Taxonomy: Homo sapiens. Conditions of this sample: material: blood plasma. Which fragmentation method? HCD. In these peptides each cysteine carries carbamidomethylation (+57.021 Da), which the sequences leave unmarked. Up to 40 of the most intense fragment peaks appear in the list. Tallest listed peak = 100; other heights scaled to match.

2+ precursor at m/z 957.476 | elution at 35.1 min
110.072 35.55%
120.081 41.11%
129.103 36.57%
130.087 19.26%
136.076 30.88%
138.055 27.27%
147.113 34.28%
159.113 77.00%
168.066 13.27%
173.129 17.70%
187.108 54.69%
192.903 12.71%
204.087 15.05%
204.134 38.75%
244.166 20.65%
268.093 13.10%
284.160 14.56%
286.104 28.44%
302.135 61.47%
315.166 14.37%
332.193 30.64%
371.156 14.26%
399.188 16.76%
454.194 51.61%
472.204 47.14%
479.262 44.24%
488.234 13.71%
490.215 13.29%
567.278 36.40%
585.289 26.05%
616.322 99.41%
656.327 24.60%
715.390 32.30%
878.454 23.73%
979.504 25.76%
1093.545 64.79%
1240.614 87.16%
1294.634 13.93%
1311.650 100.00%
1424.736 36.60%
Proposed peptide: SVDSTLAFNTYVHFQGK
Est. probability: 99%
Modifications: none | Molecular formula: C87H128N22O27 | Calculated monoisotopic mass: 1912.9319 Da | Backbone bonds with an ion: 14 of 16 | Protein match: Angiotensinogen (AGT, P01019) | Protein positions: 262-278 | Taxon: Homo sapiens | Order taken from the database: S1-V2, S4-T5
Fragment annotation:
110.072 35.55% <imm. H>
120.081 41.11% <imm. F>
129.103 36.57% <y1-18>
130.087 19.26% <y1-17>
136.076 30.88% <imm. Y>
138.055 27.27% <unassigned>
147.113 34.28% <y1>
159.113 77.00% <a2>
168.066 13.27% <unassigned>
173.129 17.70% <unassigned>
187.108 54.69% <b2>
192.903 12.71% <unassigned>
204.087 15.05% <unassigned>
204.134 38.75% <y2>
244.166 20.65% <unassigned>
268.093 13.10% <unassigned>
284.160 14.56% <unassigned>
286.104 28.44% <unassigned>
302.135 61.47% <b3>
315.166 14.37% <y3-17>
332.193 30.64% <y3>
371.156 14.26% <b4-18>
399.188 16.76% <unassigned>
454.194 51.61% <unassigned>
472.204 47.14% <b5-18>
479.262 44.24% <y4>
488.234 13.71% <unassigned>
490.215 13.29% <b5>
567.278 36.40% <unassigned>
585.289 26.05% <b6-18>
616.322 99.41% <y5>
656.327 24.60% <y11^2>
715.390 32.30% <y6>
878.454 23.73% <y7>
979.504 25.76% <y8>
1093.545 64.79% <y9>
1240.614 87.16% <y10>
1294.634 13.93% <y11-17>
1311.650 100.00% <y11>
1424.736 36.60% <y12>